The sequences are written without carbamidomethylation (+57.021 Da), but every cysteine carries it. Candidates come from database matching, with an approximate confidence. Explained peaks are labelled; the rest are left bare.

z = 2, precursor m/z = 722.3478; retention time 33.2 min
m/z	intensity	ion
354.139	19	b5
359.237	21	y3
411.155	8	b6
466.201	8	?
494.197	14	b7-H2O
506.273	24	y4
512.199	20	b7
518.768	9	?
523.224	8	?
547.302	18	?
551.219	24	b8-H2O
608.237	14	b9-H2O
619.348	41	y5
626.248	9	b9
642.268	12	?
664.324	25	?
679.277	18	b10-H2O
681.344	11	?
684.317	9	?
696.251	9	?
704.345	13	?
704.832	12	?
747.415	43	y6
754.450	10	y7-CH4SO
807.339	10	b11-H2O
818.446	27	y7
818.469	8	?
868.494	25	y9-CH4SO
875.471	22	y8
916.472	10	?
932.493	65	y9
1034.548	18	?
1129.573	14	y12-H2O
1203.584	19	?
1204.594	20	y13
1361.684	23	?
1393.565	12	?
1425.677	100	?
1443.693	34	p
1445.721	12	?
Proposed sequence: (pyro)-QAGGGGTGGAQLM(ox)ALR
How sure: 0.99
Molecular formula: C58H98N20O21S; Precursor error: -8.7 ppm; Explained intensity: 59%; Backbone bonds with an ion: 10 of 15; Protein match: Laminin subunit beta-3 (Lamb3, Q61087); Protein positions: 752-767

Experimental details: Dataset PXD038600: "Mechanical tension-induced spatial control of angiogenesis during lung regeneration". Sample species: Mus musculus. The sample: strain: C57BL/6; material: lung; extract: extracellular matrix. enzyme=trypsin. Tandem mass spectra were obtained on Q Exactive HF.